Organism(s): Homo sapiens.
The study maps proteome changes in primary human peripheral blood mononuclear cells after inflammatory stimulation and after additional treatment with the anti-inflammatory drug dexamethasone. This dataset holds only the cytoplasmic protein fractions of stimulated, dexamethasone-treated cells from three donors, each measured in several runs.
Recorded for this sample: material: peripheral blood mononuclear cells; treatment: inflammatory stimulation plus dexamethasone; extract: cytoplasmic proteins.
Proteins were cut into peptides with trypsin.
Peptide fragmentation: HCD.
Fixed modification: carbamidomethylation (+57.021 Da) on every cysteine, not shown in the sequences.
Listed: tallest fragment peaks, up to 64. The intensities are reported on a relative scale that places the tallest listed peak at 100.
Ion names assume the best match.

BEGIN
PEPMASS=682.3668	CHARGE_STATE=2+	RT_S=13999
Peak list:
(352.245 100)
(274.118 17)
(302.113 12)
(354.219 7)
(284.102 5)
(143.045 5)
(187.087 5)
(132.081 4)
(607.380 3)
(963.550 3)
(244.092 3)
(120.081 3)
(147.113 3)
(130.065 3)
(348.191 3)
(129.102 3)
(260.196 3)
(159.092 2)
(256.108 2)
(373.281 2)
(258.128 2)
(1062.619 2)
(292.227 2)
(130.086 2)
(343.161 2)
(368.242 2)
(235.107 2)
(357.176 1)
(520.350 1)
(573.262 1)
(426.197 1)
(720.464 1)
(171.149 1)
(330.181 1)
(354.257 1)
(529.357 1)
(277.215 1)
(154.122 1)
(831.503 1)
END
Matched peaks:
120.081	immonium F
129.102	y1-H2O
130.086	y1-NH3
147.113	y1
159.092	immonium W
260.196	y2
274.118	a2
284.102	b2-H2O
302.113	b2
330.181	ISF-H2O internal
343.161	VDQ internal
348.191	ISF internal
357.176	DQI internal
373.281	y3
520.350	y4
607.380	y5
720.464	y6
831.503	y7-NH3
963.550	y8
1062.619	y9
Peptide: DWVDQISFLLK
Probability correct: 99%
Other possibilities: -
Modified residues: none
Share of listed intensity explained: 33%
Backbone bonds with an ion: 8 of 10
From protein: Src kinase-associated phosphoprotein 1 (SKAP1, Q86WV1)
Protein positions: 200-210